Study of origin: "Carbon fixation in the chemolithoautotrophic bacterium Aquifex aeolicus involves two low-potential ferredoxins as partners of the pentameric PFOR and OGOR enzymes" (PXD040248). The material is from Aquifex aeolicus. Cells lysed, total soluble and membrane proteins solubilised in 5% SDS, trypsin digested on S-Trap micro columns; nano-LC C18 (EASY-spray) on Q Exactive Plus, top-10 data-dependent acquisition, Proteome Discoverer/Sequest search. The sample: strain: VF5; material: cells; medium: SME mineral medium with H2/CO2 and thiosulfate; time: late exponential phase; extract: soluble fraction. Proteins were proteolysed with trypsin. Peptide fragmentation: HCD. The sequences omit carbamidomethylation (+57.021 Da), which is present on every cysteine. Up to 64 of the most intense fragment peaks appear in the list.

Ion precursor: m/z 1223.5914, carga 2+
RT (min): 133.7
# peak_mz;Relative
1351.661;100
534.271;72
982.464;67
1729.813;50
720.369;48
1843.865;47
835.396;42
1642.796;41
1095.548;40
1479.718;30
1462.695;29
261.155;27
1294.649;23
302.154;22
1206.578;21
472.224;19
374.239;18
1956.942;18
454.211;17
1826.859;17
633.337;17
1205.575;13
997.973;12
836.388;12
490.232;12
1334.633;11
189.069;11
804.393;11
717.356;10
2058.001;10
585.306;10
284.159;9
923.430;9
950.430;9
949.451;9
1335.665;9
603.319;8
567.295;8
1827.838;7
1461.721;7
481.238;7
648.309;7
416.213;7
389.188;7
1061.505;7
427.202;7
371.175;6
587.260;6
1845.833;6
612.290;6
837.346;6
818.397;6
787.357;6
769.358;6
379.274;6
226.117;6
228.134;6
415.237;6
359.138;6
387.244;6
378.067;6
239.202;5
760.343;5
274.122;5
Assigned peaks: 261.155 = y2+ +NK, 374.239 = y3+ +L, 534.271 = y4+ +C, 633.337 = y5+ +V, 720.369 = y6+ +S, 835.396 = y7+ +D, 982.464 = y8+ +F, 1095.548 = y9+ +I, 1294.649 = y11+ +AQ, 1351.661 = y12+ +G, 1479.718 = y13+ +Q, 1642.796 = y14+ +Y, 1729.813 = y15+ +S, 1843.865 = y16+ +N, 1956.942 = y17+ +L, 2058.001 = y18+ +T, 189.069 = b2+ +MG, 302.154 = b3+ +I, 389.188 = b4+ +S, 490.232 = b5+ +T, 603.319 = b6+ +L, 717.356 = b7+ +N, 804.393 = b8+ +S, 1206.578 = y10-NH3+, 1334.633 = y12-NH3+, 1461.721 = y13-H2O+, 1462.695 = y13-NH3+, 1826.859 = y16-NH3+, 371.175 = b4-H2O+, 472.224 = b5-H2O+, 585.306 = b6-H2O+, 787.357 = b8-NH3+, 949.451 = b9-H2O+, 950.430 = b9-NH3+, 1205.575 = b12-H2O+, 228.134 = LN internal, 274.122 = CL internal, 416.213 = STLN internal
Candidate: MGISTLNSYQGAQIFDSVCLNK [99%]
Modifications: only the fixed ones
Molecular formula: C105H168N28O35S2
Theoretical neutral mass: 2445.1668 Da
Precursor mass error: +0.6 ppm
Matched intensity: 82%
Backbone bonds with an ion: 18 of 21
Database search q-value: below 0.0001
Protein match: Glutamate synthase [NADPH] large chain (gltB, O67512)
Protein positions: 732-753
Taxon: Aquifex aeolicus
Measured neutral mass: 2445.168 Da